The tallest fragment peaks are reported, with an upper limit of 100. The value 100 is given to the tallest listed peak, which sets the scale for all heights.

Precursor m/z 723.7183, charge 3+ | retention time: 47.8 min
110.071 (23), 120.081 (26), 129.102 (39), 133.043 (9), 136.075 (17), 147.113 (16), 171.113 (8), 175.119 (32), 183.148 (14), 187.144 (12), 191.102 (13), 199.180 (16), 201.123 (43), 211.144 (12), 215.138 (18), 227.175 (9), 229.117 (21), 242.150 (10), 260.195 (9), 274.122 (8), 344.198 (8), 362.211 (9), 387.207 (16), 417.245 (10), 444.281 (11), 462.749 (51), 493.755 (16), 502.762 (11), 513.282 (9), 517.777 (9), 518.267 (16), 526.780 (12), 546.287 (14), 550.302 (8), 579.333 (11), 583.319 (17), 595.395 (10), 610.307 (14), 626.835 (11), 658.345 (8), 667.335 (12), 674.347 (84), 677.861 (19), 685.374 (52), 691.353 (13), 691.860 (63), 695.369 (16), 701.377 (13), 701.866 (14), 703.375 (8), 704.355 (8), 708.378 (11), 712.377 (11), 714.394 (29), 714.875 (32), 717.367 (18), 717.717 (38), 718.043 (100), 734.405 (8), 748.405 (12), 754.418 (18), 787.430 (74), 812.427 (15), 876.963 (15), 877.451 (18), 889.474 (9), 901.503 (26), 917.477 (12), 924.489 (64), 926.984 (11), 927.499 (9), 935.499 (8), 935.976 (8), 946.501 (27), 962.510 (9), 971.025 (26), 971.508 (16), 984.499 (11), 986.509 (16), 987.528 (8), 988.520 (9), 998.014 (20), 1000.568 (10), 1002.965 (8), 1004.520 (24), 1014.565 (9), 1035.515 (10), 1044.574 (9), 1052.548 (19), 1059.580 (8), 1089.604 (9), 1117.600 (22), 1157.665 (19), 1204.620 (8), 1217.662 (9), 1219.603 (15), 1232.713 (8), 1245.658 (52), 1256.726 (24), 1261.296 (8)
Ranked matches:
- DLAGRLQYSLQHIQELER, firm, 99%
Modified residues: none
Formula: C94H153N29O30
Matched intensity: 59%
Order taken from the database: G4-R5, L6-Q7, L16-E17
Peak annotations:
* 175.12 = y1
* 417.25 = y3
* 546.29 = y4
* 674.35 = y5
* 787.43 = y6
* 924.49 = y7
* 462.75 = y7^2+
* 1052.55 = y8
* 526.78 = y8^2+
* 583.32 = y9^2+
* 626.84 = y10^2+
* 935.50 = y15^2+
* 971.03 = y16^2+
* 685.37 = y17^3+
* 229.12 = b2
* 513.28 = b5
* 754.42 = b7
* 917.48 = b8
* 1004.52 = b9
* 502.76 = b9^2+
* 1117.60 = b10
* 1245.66 = b11
* 691.86 = b12^2+
* 748.41 = b13^2+
* 812.43 = b14^2+
* 876.96 = b15^2+
* 998.01 = b17^2+
* 1035.52 = y8-17
* 517.78 = y8-18^2+
* 518.27 = y8-17^2+
* 926.98 = y15-17^2+
* 962.51 = y16-17^2+
* 986.51 = b9-18
* 493.76 = b9-18^2+
* 550.30 = b10-18^2+
* 201.12 = a2
* 1089.60 = a10
* 1217.66 = a11
* 717.72 = precursor-18^3+
* 718.04 = precursor-17^3+
* 242.15 = internal LQ
* 110.07 = imm. H
* 136.08 = imm. Y

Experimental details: Recorded for this sample: run type: standard. The fragmentation method was HCD. The sample consists of synthetic peptides.